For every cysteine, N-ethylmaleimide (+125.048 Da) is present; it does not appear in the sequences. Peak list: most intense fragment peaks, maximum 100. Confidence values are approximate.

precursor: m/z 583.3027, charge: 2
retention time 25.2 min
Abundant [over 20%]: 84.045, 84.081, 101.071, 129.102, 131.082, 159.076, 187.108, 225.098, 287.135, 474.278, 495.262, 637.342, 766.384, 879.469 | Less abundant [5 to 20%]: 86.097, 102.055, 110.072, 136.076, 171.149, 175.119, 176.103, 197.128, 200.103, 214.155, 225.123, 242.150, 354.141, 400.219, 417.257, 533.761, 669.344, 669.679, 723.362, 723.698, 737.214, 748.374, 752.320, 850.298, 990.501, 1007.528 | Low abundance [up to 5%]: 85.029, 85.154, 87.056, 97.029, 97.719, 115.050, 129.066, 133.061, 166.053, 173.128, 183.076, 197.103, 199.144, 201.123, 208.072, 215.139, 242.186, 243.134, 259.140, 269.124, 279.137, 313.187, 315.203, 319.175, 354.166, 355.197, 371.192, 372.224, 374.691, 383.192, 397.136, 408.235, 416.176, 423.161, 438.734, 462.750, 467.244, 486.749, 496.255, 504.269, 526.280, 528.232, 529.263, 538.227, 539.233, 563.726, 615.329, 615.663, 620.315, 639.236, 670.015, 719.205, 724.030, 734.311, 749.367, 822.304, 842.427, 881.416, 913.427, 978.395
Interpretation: SAQLEYGK(gg)R
Est. probability: 99%
Modifications: a diglycine remnant of ubiquitin on K8
Formula: C49H80N16O17
Precursor error: +1.8 ppm
Matched intensity: 62%
Cleavages seen: 7 of 8
From protein: Transitional endoplasmic reticulum ATPase homolog 2 (cdc-48.2, P54812)
Residues: 110-118
Measured neutral mass: 1164.591 Da
Ion assignments: 175.12 [y1] | 417.26 [y2] | 474.28 [y3] | 637.34 [y4] | 319.18 [y4^2] | 766.38 [y5] | 879.47 [y6] | 1007.53 [y7] | 504.27 [y7^2] | 159.08 [b2] | 287.14 [b3] | 400.22 [b4] | 529.26 [b5] | 620.32 [y4-NH3] | 748.37 [y5-H2O] | 374.69 [y5-H2O^2] | 990.50 [y7-NH3] | 495.26 [y7-H2O^2] | 269.12 [b3-H2O] | 383.19 [b4-NH3] | 131.08 [a2] | 259.14 [a3] | 372.22 [a4] | 200.10 [int. AQ] | 214.16 [int. QL-CO] | 215.14 [int. LE-CO] | 225.12 [int. LE-H2O] | 242.15 [int. QL] | 243.13 [int. LE] | 313.19 [int. AQL] | 371.19 [int. QLE] | 84.05 [immonium E-H2O] | 86.10 [immonium L/I] | 101.07 [immonium Q] | 102.06 [immonium E] | 136.08 [immonium Y]

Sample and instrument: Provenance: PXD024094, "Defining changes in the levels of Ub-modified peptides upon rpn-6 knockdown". Sample from Caenorhabditis elegans. Conditions of this sample: material: whole worms; genotype: wild type; time: day 5 of adulthood; extract: diGly (K-ε-GG) peptide enrichment; treatment: rpn-6 RNAi. Proteins were cut into peptides with trypsin. Instrument = Q Exactive HF; fragmentation = HCD.